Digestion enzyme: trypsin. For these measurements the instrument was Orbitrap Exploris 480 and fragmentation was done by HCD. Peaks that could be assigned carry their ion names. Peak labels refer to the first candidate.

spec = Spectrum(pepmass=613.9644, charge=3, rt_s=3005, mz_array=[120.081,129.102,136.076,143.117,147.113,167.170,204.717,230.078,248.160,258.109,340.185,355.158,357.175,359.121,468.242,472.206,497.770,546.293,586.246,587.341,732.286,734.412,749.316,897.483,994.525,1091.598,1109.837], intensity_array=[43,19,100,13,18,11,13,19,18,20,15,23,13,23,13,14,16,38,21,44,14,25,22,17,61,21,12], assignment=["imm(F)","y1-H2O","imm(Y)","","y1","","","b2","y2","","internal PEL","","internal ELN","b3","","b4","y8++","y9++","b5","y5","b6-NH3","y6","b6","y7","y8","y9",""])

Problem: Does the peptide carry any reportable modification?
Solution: The answer is no.

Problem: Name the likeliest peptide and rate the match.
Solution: NDELNYPPYFPELTK
How sure: very high, 99%

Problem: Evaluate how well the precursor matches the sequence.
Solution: Since the calculated m/z is 613.9648, the error works out to -0.7 ppm.